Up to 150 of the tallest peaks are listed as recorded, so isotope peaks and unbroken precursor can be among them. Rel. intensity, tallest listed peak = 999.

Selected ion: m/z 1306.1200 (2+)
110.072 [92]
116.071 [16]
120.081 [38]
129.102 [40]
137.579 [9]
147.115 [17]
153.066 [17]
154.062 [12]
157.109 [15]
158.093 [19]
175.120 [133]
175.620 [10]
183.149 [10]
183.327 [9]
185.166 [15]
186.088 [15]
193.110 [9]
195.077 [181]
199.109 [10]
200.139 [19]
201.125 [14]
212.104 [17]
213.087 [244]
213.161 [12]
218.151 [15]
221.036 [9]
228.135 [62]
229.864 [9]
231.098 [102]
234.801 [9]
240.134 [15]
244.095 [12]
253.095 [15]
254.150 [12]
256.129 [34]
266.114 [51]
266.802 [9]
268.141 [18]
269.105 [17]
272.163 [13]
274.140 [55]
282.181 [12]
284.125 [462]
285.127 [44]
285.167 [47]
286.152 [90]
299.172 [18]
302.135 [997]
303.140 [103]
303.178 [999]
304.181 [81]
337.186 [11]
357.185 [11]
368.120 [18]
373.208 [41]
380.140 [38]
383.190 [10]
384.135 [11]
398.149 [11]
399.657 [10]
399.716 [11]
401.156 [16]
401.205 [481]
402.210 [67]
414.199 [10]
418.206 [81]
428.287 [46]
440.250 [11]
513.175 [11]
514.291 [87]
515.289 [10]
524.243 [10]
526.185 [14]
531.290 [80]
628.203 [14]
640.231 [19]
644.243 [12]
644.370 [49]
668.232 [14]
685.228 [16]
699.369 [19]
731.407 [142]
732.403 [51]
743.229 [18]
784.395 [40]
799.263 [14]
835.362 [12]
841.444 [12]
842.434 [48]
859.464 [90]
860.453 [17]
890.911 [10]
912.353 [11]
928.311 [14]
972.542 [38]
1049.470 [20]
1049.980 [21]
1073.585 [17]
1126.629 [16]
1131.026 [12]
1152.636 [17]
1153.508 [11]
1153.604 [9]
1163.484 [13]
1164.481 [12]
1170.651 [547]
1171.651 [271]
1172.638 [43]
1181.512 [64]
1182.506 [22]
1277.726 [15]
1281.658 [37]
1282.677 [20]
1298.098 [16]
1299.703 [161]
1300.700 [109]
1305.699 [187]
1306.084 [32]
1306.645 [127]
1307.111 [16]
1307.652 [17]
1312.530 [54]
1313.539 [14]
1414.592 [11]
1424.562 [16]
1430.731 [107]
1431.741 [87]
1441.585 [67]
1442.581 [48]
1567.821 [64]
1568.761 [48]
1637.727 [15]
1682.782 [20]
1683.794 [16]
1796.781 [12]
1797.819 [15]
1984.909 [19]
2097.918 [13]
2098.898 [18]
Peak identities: 175.120 -> y1 +R | 303.178 -> y2 +Q | 418.206 -> y3 +D | 531.290 -> y4 +L | 644.370 -> y5 +I | 731.407 -> y6 +S | 859.464 -> y7 +Q | 972.542 -> y8 +L | 1073.585 -> y9 +T | 1170.651 -> y10 +P | 1299.703 -> y11 +E | 1430.731 -> y12 +M | 1567.821 -> y13 +H | 784.395 -> y13^2+ | 1797.819 -> y15 +DD | 2097.918 -> y18 +NAD | 1049.470 -> y18^2+ | 231.098 -> b2 +[+42.0106]-ST | 302.135 -> b3 +A | 401.205 -> b4 +V | 514.291 -> b5 +I | 699.369 -> b7 +NA | 1181.512 -> b11 | 1312.530 -> b12 +M | 1441.585 -> b13 +E | 157.109 -> y1-18 | 158.093 -> y1-17 | 285.167 -> y2-18 | 286.152 -> y2-17 | 841.444 -> y7-18 | 842.434 -> y7-17 | 1152.636 -> y10-18 | 1153.604 -> y10-17 | 1281.658 -> y11-18 | 1282.677 -> y11-17 | 890.911 -> y15-17^2+ | 213.087 -> b2-18 | 284.125 -> b3-18 | 383.190 -> b4-18 | 1163.484 -> b11-18 | 1424.562 -> b13-17 | 274.140 -> a3 | 373.208 -> a4 | 1153.508 -> a11 | 185.166 -> int VI-28 | 186.088 -> int NA | 199.109 -> int PT | 200.139 -> int IN-28 | 201.125 -> int SI | 213.161 -> int VI | 228.135 -> int IN | 244.095 -> int DQ | 253.095 -> int DH | 254.150 -> int TAV-18 | 269.105 -> int HM | 272.163 -> int TAV | 299.172 -> int INA | 368.120 -> int DDH | 380.140 -> int HME-18 | 384.135 -> int DHM | 398.149 -> int HME | 414.199 -> int INAD | 440.250 -> int PTLQ | 513.175 -> int DHME | 110.072 -> immonium H | 285.127 -> b3-18 iso1 | 303.140 -> b3 iso1 | 304.181 -> y2 iso1 | 402.210 -> b4 iso1 | 1049.980 -> y18^2+ iso1 | 1164.481 -> b11-18 iso1 | 1171.651 -> y10 iso1 | 1182.506 -> b11 iso1 | 1300.700 -> y11 iso1 | 1313.539 -> b12 iso1 | 1431.741 -> y12 iso1 | 1442.581 -> b13 iso1
Proposed sequence: [+42.0106]-STAVINADDDHMEPTLQSILDQR - 0.99
Modifications: acetylation on the N-terminus; Theoretical neutral mass: 2610.2232 Da; Observed mass: 2610.225 Da; Residues the ladder does not order: S1-T2, N6-A7

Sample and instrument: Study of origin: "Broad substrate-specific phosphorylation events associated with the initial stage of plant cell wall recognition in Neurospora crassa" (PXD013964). Source organism: Neurospora crassa. Recorded for this sample: strain: FGSC 2489; genotype: wild type; medium: Vogel's salts, pre-grown on 2% sucrose; treatment: cellobiose; dose: 0.5%; time: 2 minute. Cleavage enzyme: trypsin. Instrument | Q Exactive.